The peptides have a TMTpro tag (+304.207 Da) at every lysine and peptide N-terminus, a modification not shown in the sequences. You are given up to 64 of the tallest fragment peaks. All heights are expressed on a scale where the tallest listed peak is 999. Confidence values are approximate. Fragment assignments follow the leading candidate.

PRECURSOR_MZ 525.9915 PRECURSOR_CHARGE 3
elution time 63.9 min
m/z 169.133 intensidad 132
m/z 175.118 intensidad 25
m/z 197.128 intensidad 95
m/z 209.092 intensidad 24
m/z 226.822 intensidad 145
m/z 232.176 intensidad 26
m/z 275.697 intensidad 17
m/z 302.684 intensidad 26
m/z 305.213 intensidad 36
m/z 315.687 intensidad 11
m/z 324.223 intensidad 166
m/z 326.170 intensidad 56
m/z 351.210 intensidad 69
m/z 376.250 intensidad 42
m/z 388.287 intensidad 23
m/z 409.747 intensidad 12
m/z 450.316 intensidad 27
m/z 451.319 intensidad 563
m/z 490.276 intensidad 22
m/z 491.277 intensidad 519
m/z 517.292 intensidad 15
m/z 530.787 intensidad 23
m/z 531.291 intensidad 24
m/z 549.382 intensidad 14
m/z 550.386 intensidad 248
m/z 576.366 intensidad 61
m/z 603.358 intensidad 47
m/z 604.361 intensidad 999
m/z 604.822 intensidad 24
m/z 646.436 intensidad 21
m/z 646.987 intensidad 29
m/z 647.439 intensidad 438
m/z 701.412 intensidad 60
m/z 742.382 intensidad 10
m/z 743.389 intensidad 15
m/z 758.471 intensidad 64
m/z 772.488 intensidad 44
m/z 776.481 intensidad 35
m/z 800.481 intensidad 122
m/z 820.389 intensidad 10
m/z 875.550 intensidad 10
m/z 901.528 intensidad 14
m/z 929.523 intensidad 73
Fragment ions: y1 = 451.319, y2 = 550.386, y2++ = 275.697, y3 = 647.439, y3++ = 324.223, y4 = 776.481, y5 = 875.550, b1 = 376.250, b2 = 491.277, b3 = 604.361, b4 = 701.412, b5 = 800.481, b6 = 929.523, y4-H2O = 758.471, a3 = 576.366, a5 = 772.488, a6 = 901.528, internal PV-CO = 169.133, internal PV = 197.128, internal DLP = 326.170, cleaved tag = 305.213
Top hit: ADLPVEPVK - 99%
Elemental formula: C60[13C]14H124N12[15N]4O20
Error: -0.1 ppm
Intensity explained: 86%
Bond coverage: 8 of 8
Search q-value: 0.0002
Observed mass: 1574.953 Da

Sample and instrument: enzyme=trypsin. Spectrometer: Orbitrap Fusion Lumos.